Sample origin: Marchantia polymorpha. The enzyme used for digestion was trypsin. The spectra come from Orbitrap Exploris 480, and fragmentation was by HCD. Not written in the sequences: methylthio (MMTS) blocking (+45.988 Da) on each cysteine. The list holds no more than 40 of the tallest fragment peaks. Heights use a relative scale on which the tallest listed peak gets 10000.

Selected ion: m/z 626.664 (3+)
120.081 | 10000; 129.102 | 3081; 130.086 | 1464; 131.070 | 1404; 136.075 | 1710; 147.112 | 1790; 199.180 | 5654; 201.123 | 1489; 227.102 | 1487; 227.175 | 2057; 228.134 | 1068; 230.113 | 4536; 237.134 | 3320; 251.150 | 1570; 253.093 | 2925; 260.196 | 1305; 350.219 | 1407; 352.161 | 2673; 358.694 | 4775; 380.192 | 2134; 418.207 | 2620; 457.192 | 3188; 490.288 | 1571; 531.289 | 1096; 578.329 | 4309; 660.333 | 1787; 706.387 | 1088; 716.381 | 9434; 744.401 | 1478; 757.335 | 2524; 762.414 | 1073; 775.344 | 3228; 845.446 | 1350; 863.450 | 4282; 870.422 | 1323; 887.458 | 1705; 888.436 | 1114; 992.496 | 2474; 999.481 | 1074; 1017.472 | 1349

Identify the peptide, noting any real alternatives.
LIVHDPSTQNLELHVY
Conf.: 99%

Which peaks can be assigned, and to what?
136.075 is imm. Y | 199.180 is a2 | 227.175 is b2 | 350.219 is int. IVH | 352.161 is int. VHD | 380.192 is int. ELH | 418.207 is y3 | 531.289 is y4 | 578.329 is b5 | 660.333 is y5 | 744.401 is b7-H2O | 762.414 is b7 | 845.446 is b8-H2O | 863.450 is b8 | 870.422 is y7-NH3 | 887.458 is y7

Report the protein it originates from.
Plant synaptotagmin (AXG93_4510s1180, A0A176WG74), residues 316 to 331; number of other genes with the same peptide: 1.